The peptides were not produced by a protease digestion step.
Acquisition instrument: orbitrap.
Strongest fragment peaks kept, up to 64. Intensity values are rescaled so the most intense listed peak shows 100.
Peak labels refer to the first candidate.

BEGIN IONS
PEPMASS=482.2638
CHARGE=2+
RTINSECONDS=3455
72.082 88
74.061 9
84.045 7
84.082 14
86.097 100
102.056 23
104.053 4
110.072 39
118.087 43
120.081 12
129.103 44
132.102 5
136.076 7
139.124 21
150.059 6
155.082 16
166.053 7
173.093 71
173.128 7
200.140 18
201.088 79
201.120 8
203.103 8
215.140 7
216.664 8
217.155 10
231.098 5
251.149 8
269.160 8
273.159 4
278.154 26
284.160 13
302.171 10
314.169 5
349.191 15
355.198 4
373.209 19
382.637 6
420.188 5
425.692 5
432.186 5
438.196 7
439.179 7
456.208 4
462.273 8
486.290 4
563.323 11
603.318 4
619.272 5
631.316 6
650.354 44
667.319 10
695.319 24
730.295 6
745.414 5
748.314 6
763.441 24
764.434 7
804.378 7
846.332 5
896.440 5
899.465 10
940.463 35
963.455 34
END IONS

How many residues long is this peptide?
It contains 9 residues.

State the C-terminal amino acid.
M (methionine).

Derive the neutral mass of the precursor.
962.513 Da, which is the difference m/z − 1.00728 multiplied by 2.

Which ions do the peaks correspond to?
y1 150.059, y2 278.154, y3 349.191, y4 462.273, y5 563.323, y6 650.354, y7 763.441, b2 201.088, b3 314.169, y5-18^2 273.159, a2 173.093, int(IST-18) 284.160, int(IST) 302.171, int(STLA) 373.209, immonium T 74.061, immonium E-18 84.045, immonium K-17 84.082, immonium L/I 86.097, immonium E 102.056, immonium M 104.053

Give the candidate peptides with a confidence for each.
AEISTLAKM (99%)